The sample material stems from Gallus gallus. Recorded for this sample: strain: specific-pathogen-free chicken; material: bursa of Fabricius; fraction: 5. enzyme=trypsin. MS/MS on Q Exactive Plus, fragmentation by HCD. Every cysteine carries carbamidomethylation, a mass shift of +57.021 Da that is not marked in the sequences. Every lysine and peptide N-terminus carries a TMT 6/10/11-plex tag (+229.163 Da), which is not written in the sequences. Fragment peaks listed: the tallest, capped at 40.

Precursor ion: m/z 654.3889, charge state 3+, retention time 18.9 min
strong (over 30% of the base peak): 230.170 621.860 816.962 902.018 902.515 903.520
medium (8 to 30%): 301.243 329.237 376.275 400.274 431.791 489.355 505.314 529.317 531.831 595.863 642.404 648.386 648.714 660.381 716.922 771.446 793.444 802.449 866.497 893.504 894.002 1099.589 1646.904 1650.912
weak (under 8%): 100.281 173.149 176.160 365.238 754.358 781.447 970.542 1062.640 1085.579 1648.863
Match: VAEIEQAEKEK, 99%
Formula: C78[13C]12H152N17[15N]3O27
Matched intensity: 47%
Protein: T-complex protein 1 subunit beta (CCT2, A0A8V0YCP2)
Location: 276-286
Taxon: Gallus gallus
Neutral mass: 1960.145 Da
Stretches of unproven order: none
Assigned peaks:
cleaved tag 230.170
a1 301.243
b1 329.237
y1 376.275
b2 400.274
y3^2+ 431.791
y2 505.314
b3 529.317
y5^2+ 531.831
y6^2+ 595.863
b4 642.404
precursor-H2O^3+ 648.386
precursor-NH3^3+ 648.714
y7^2+ 660.381
y8^2+ 716.922
b5 771.446
y9^2+ 781.447
b10^2+ 793.444
y10^2+ 816.962
b7 970.542
b8 1099.589